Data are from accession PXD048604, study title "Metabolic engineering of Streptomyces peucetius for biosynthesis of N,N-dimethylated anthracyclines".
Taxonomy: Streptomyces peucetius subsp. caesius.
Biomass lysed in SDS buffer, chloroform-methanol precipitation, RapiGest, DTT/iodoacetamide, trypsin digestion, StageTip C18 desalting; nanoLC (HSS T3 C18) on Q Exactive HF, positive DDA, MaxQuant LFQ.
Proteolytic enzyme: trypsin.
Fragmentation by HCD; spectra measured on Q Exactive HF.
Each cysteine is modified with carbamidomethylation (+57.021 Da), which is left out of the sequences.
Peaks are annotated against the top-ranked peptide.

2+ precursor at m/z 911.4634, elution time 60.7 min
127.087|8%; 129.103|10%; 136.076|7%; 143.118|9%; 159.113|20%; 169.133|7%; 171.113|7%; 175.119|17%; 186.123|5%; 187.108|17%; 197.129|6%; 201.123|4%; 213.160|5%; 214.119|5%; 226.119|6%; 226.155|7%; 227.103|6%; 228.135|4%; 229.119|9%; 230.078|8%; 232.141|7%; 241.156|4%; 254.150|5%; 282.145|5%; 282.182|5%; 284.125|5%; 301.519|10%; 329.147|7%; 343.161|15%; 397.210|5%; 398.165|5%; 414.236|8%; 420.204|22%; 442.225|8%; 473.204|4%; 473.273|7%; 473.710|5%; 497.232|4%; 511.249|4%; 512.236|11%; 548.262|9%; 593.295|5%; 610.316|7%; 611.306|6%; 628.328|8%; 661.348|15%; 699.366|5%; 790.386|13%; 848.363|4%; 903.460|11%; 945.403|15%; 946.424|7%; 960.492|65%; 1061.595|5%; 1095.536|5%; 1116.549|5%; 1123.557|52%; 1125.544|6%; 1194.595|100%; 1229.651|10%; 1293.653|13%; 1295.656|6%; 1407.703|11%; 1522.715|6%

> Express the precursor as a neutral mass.
1820.912 Da; that is (m/z − 1.00728) times 2.

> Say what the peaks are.
1194.595 y11 | 960.492 y9 | 1123.557 y10 | 420.204 y4 | 159.113 a2 | 187.108 b2 | 175.119 y1 | 343.161 LDN internal | 661.348 y6 | 790.386 y7 | 1293.653 y12 | 903.460 y8 | 512.236 b5-NH3 | 1407.703 y13 | 548.262 y5 | 229.119 LD internal | 143.118 VA-CO internal | 230.078 DN internal | 628.328 b6 | 329.147 DNV internal | 136.076 immonium Y | 171.113 VA internal | 232.141 y2 | 610.316 b6-H2O | 611.306 b6-NH3 | 1522.715 y14 | 699.366 b7 | 282.182 b3-H2O | 213.160 VL internal | 397.210 b4-H2O | 186.123 NV-CO internal | 214.119 NV internal | 511.249 b5-H2O | 201.123 LD-CO internal

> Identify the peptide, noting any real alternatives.
1. SVLDNVAYGLEIQGMGR (prob. 99%)